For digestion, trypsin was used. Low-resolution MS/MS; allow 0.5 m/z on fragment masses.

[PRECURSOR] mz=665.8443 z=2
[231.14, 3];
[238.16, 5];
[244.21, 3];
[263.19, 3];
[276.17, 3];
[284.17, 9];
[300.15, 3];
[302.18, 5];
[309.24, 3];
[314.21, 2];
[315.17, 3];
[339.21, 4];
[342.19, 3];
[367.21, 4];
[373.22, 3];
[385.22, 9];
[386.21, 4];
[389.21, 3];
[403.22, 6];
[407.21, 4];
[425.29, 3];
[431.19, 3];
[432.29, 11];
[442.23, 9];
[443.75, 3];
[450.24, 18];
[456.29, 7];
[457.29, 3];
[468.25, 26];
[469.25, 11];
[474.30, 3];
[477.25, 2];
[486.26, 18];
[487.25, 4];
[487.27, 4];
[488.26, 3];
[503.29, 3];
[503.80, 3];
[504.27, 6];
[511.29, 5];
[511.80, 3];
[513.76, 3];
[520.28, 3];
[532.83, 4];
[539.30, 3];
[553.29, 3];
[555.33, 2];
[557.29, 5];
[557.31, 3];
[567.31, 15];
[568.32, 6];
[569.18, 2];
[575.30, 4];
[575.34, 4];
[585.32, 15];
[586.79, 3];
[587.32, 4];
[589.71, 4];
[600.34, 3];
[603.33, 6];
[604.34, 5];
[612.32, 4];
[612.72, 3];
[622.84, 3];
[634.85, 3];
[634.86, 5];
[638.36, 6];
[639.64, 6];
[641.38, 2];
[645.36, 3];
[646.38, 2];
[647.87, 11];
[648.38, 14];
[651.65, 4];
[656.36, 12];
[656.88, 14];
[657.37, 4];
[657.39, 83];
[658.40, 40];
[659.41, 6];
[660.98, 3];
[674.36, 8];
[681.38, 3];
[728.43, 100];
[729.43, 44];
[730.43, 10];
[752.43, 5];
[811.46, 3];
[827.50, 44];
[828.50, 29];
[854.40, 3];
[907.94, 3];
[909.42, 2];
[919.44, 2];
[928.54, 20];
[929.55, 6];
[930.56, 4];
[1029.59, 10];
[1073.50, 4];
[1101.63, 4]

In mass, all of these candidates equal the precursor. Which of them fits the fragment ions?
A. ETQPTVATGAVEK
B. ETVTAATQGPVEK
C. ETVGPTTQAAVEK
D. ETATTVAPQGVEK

Answer: D
Counting the matched b and y ions gives 10 for A, 5 for B, 5 for C and 13 for D.

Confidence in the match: confident
Fragment matches: 728.43 = y(7); 657.39 = y(6); 827.50 = y(8); 729.43 = y(7) isotope; 658.40 = y(6) isotope; 828.50 = y(8) isotope; 928.54 = y(9); 486.26 = b(5)-H2O; 585.32 = b(6)-H2O; 656.88 = prec-H2O++; 656.36 = b(7)-H2O; 432.29 = y(4); 1029.59 = y(10); 284.17 = b(3)-H2O; 385.22 = b(4)-H2O; 674.36 = b(7); 403.22 = b(4); 603.33 = b(6); 929.55 = y(9) isotope; 504.27 = b(5); 302.18 = b(3); 487.25 = b(5)-H2O isotope; 231.14 = b(2); 276.17 = y(2)